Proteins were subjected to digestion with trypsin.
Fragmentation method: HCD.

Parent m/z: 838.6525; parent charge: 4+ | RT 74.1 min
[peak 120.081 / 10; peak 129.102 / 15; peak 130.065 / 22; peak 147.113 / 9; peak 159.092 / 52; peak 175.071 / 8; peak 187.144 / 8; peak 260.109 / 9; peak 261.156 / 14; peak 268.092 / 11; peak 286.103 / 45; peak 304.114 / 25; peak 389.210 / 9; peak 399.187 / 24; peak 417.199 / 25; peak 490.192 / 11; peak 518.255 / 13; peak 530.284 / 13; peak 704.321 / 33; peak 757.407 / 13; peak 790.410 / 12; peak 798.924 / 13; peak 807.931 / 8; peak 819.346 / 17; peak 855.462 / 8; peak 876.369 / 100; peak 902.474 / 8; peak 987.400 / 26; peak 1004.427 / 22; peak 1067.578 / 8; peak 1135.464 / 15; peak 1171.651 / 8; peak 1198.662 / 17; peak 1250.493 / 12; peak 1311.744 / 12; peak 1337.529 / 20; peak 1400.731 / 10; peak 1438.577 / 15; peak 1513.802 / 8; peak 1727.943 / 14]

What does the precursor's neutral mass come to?
Multiplying (m/z − 1.00728) by 4 gives a neutral mass of 3350.581 Da.

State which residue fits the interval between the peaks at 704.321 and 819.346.
The gap amounts to 115.025; the matching residue is aspartate (D) at residue mass 115.027.

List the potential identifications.
DSTLIMQLLRDNLTLWTSDMQGDGEEQNK - very high, 99%

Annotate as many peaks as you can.
876.37 [y8] | 159.09 [W immonium] | 286.10 [b3-18] | 704.32 [y6] | 987.40 [y9-17] | 417.20 [b4] | 304.11 [b3] | 399.19 [b4-18] | 1004.43 [y9] | 1337.53 [y12] | 819.35 [y7] | 1438.58 [y13] | 129.10 [y1-18] | 1135.46 [y10] | 261.16 [y2] | 1727.94 [b15] | 798.92 [b14-18^2] | 518.26 [y4] | 530.28 [b5] | 757.41 [b13^2] | 1250.49 [y11] | 490.19 [int. WTSD] | 1400.73 [b12] | 389.21 [y3] | 147.11 [y1] | 855.46 [b15-18^2] | 175.07 [a2] | 807.93 [b14^2] | 1171.65 [b10] | 1513.80 [b13]

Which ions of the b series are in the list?
b3, b4, b5, b10, b12, b13, b14 and b15.